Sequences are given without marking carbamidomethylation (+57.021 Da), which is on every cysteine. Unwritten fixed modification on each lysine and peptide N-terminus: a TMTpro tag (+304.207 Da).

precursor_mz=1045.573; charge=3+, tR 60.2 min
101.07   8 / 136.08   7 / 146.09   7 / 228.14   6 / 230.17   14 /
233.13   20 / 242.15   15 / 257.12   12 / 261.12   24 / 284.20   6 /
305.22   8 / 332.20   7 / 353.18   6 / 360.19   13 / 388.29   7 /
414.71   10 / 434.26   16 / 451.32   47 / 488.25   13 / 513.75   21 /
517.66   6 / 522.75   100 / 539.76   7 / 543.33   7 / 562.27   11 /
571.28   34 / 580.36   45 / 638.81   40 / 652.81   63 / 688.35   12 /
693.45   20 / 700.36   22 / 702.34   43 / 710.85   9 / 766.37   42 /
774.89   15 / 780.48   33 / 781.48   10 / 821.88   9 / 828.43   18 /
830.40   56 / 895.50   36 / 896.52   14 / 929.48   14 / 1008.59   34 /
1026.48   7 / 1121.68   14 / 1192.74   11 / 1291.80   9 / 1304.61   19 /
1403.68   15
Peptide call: EHEQTDPYVQQIAVAILDSLEK (prob. 99%)
Elemental formula: C127[13C]14H226N30[15N]4O45
Calculated mass: 3133.6792 Da
Intensity explained: 83%
Bonds covered: 17 of 21
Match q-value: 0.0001
Protein match: Protein zyg-11 homolog B (Zyg11b, Q3UFS0)
Residues: 703-724
Species: Mus musculus
Residues the ladder does not order: H2-E3, T5-D6, I12-A13, V14-A15
Assigned peaks: Q immonium at 101.07; Y immonium at 136.08; VQ internal at 228.14; PY-CO internal at 233.13; QI internal at 242.15; QQ internal at 257.12; PY internal at 261.12; IAV internal at 284.20; intact tag at 305.22; PYV internal at 360.19; b4++ at 414.71; b1+ at 434.26; y1+ at 451.32; PYVQ internal at 488.25; b6-H2O++ at 513.75; b6++ at 522.75; a2+ at 543.33; b7-H2O++ at 562.27; b7++ at 571.28; y2+ at 580.36; b8++ at 652.81; y3+ at 693.45; b3+ at 700.36; b9++ at 702.34; b10++ at 766.37; y4+ at 780.48; b11-NH3++ at 821.88; b4+ at 828.43; b11++ at 830.40; y5+ at 895.50; y6+ at 1008.59; b6-H2O+ at 1026.48; y7+ at 1121.68; y9+ at 1291.80; b8+ at 1304.61; b9+ at 1403.68

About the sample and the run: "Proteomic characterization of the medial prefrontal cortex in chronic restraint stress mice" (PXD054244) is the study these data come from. In terms of species, the sample is from Mus musculus. The protease here was trypsin. Instrument: Orbitrap Fusion Lumos.